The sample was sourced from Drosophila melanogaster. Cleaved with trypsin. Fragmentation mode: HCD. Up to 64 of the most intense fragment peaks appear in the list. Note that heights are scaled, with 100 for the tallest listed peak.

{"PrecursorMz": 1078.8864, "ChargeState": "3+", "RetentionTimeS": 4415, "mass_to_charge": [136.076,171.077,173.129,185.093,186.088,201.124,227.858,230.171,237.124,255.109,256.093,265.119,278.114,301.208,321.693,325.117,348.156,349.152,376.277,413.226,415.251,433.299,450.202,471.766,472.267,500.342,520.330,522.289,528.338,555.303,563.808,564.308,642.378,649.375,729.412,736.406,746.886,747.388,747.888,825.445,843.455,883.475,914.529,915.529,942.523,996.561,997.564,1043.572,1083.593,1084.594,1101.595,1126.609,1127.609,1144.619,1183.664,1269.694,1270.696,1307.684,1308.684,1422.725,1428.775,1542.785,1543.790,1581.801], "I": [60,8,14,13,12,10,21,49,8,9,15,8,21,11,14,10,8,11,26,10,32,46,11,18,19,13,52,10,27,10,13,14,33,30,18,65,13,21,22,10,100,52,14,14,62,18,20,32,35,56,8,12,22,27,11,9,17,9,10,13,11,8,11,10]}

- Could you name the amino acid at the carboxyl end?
  Lysine, K.

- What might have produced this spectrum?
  {"[TMT6plex]-ANINSNVTTYNASIDGTSVSLFSESGK[TMT6plex]": "99%"}

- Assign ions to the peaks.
  y1	376.277
y2	433.299
y3	520.330
y4	649.375
y5	736.406
y6	883.475
y7	996.561
y8	1083.593
y10	1269.694
y13	1542.785
b1	301.208
b2	415.251
b3	528.338
b4	642.378
b5	729.412
b6	843.455
b7	942.523
b8	1043.572
b9	1144.619
b10	1307.684
b6-H2O	825.445
b9-H2O	1126.609
a3	500.342
a7	914.529
internal-VT-CO	173.129
internal-NA	186.088
internal-VT	201.124
internal-TY-CO	237.124
internal-TY	265.119
internal-YN	278.114
internal-YNA	349.152
internal-TYNA	450.202
imm Y	136.076
tag ion	230.171
a7 iso1	915.529
y7 iso1	997.564
b10 iso1	1308.684
y13 iso1	1543.790